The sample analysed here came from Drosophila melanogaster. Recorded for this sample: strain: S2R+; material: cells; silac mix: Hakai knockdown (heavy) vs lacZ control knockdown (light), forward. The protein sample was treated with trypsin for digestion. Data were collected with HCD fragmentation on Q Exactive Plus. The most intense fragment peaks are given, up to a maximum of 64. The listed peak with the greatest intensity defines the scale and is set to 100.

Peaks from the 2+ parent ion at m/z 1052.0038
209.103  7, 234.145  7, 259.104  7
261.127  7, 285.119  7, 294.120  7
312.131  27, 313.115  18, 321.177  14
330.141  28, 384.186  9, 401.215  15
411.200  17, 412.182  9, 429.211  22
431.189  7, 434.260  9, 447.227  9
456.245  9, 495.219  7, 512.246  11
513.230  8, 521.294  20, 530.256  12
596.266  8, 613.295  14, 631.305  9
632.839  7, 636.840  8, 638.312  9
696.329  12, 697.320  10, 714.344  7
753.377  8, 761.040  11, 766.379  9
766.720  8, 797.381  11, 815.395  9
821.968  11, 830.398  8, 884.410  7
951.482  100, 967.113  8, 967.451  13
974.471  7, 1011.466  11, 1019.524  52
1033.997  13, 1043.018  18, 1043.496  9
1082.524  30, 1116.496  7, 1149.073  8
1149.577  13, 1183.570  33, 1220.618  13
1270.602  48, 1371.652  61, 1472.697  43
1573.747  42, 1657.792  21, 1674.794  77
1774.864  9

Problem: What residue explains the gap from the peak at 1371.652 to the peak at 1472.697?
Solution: Difference 101.045, in line with threonine (T) (residue mass 101.048).

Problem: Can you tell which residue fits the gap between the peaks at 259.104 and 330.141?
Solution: Delta = 71.037; match: alanine (A) (residue mass 71.037).

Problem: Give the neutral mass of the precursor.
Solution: Applying (m/z − 1.00728) × 2 yields 2101.993 Da.

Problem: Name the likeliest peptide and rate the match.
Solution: GNSAVTTTTSTMPTTMSLSSK, 99%

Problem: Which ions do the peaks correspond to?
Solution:
234.145  y2
321.177  y3
434.260  y4
521.294  y5
753.377  y7
951.482  y9
1082.524  y10
1183.570  y11
1270.602  y12
1371.652  y13
1472.697  y14
1573.747  y15
1674.794  y16
259.104  b3
330.141  b4
429.211  b5
530.256  b6
631.305  b7
312.131  b4-18
313.115  b4-17
411.200  b5-18
412.182  b5-17
512.246  b6-18
513.230  b6-17
613.295  b7-18
714.344  b8-18
815.395  b9-18
401.215  a5
1043.496  parent-17^2

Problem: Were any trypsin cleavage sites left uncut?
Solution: Zero.

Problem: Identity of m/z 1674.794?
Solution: m/z 1674.794 represents y16, namely the last 16 residues (TTTTSTMPTTMSLSSK), charge 1+.

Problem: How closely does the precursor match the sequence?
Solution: That is an error of +2.8 ppm, since the calculated m/z is 1052.0008.

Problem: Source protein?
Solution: G2/mitotic-specific cyclin-B (CycB, P20439), residues 215 to 235; number of other genes with the same peptide: 1.